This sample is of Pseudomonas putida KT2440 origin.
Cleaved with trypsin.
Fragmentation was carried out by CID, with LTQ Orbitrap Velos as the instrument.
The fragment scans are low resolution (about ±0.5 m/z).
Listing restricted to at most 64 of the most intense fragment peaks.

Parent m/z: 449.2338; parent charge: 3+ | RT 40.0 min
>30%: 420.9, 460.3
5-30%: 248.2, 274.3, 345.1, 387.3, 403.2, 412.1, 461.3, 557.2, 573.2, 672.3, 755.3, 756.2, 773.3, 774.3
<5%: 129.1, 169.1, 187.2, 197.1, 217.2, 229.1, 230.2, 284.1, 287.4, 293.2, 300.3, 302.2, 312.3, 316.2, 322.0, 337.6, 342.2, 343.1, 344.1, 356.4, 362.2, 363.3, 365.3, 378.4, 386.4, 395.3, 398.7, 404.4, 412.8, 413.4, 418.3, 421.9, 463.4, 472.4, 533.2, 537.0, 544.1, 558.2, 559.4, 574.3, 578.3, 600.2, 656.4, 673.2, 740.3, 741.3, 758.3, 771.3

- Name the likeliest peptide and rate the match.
  KDEALDTLGEVR (99%)

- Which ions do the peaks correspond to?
  274.3  y2
403.2  y3
460.3  y4
573.2  y5
395.3  y7²⁺
187.2  b3²⁺
557.2  b5
672.3  b6
773.3  b7
387.3  b7²⁺
472.4  b9²⁺
755.3  b7-H2O
345.1  a3
404.4  y3+i
461.3  y4+i
558.2  b5+i
574.3  y5+i
673.2  b6+i
756.2  b7-H2O+i
774.3  b7+i

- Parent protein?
  Poly granule-associated protein (PP_5008, Q88D20), residues 9 to 20.